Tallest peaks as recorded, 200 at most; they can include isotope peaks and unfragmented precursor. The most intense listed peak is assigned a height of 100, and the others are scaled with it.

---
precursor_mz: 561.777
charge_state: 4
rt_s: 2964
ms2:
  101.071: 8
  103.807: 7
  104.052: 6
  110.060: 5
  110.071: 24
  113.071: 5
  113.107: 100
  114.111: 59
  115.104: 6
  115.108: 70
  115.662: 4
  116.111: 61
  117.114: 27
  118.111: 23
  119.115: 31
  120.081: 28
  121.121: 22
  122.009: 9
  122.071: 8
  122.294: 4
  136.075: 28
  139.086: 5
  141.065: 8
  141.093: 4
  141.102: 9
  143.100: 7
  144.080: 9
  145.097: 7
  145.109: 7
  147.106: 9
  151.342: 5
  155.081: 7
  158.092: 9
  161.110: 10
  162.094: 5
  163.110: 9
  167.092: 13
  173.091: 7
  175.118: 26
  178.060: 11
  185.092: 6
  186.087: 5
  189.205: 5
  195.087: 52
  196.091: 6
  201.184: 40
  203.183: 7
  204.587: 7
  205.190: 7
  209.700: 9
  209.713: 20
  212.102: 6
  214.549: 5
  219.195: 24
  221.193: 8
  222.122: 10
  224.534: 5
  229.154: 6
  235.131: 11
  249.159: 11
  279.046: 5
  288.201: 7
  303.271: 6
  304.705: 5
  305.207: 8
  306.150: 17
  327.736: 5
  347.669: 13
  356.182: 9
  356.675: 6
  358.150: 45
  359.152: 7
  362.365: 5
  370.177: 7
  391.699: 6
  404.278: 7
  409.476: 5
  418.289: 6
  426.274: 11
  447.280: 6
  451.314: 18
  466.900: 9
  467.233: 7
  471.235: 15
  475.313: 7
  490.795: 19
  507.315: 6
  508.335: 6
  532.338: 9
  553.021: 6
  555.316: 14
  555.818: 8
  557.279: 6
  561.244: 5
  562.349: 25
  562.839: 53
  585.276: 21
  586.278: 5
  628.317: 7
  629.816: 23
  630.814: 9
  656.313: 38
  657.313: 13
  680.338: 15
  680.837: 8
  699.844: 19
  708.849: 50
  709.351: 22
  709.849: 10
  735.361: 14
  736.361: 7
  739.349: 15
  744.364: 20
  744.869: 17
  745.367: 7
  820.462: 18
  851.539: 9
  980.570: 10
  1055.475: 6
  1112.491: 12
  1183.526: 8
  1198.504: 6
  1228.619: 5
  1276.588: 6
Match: GHYLNATAGTC[+45.9877]EEMIK[+304.2054]R
ID confidence: secure, 99%
PTMs: methylthio (MMTS) blocking on C11 and an iTRAQ 8-plex tag on K16; Molecular formula: C87[13C]7H154N27[15N]O29S3; Theoretical neutral mass: 2243.0804 Da; Matched intensity: 59%; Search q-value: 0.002; Precursor neutral mass: 2243.079 Da; Order not shown by the fragments: G1-H2, M14-K16
Fragment ions: imm(M) (104.05), imm(H) (110.07), reporter ion (113.11), reporter ion (114.11), reporter ion (115.10), reporter ion (115.11), reporter ion (116.11), reporter ion (117.11), reporter ion (118.11), reporter ion (119.12), reporter ion (121.12), imm(Y) (136.08), internal-AT-CO (145.10), internal-AT-H2O (155.08), y1-NH3 (158.09), a2 (167.09), internal-AT (173.09), y1 (175.12), internal-NA (186.09), b2 (195.09), b2 iso1 (196.09), internal-C[+45.9877]E (279.05), b3 (358.15), b3 iso1 (359.15), b7-H2O++ (370.18), y4++ (426.27), b4 (471.24), y5++ (490.80), y6++ (555.32), y6++ iso1 (555.82), a5 (557.28), b5 (585.28), b5 iso1 (586.28), a6 (628.32), y7++ (629.82), b6 (656.31), b6 iso1 (657.31), y8++ (680.34), y8++ iso1 (680.84), y9-H2O++ (699.84), y9++ (708.85), y9++ iso1 (709.35), y9++ iso2 (709.85), y10-H2O++ (735.36), b7-H2O (739.35), y10++ (744.36), y10++ iso1 (744.87), y10++ iso2 (745.37), y4 (851.54)

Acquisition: The sample was obtained from Triticum aestivum. The sample: strain: near-isogenic line pair qDSI.4B.1-8; material: flag leaf; time: 7 days after anthesis; fraction: 8. The digestion used trypsin. Recorded on Q Exactive HF.